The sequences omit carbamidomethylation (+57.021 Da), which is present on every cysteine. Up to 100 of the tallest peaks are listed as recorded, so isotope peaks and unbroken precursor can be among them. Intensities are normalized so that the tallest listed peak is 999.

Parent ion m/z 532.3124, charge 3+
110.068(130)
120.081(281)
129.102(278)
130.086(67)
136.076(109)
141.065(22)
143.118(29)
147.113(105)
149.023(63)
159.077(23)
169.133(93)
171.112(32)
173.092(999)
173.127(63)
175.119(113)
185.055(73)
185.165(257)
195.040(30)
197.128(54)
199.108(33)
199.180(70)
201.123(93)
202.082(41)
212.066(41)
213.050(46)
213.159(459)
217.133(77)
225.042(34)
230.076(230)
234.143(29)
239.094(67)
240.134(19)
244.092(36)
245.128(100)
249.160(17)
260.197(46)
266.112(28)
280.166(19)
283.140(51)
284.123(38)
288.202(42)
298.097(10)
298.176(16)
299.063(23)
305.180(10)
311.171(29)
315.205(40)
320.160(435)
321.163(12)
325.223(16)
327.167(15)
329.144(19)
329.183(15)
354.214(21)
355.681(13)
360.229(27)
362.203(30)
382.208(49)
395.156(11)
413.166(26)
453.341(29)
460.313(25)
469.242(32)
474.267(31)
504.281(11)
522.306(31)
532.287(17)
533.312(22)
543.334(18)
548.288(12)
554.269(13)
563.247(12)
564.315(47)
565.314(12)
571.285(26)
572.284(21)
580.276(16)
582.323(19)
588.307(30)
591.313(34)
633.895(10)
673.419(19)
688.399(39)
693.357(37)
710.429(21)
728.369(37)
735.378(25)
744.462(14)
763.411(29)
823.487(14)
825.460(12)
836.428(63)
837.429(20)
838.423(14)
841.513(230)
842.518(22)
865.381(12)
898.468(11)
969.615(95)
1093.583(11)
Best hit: DNVTPVKPANVSIIK 99%
Modifications: none
Intensity explained: 20%
Bonds covered: 9 of 14
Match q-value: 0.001
Protein: Tegumental antigen (SmTAL12, G4VR24)
Position in protein: 81-95
Organism: Schistosoma mansoni
Precursor neutral mass: 1593.915 Da
Marked peaks:
129.102  y1-H2O+
130.086  y1-NH3+
147.113  y1+
202.082  a2+
212.066  b2-H2O+
213.050  b2-NH3+
230.076  b2+
260.197  y2+
329.144  b3+
413.166  b4-NH3+
460.313  y4+
633.895  y12++
673.419  y6+
744.462  y7+
841.513  y8+
842.518  y8+ M+1
969.615  y9+

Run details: This sample is of Schistosoma mansoni origin. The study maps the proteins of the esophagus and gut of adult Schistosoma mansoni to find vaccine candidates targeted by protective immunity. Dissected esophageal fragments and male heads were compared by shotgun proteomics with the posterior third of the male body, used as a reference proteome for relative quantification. Sample conditions: material: male head; time: adult, 45 days after mouse infection; sex: male. For digestion, trypsin was used.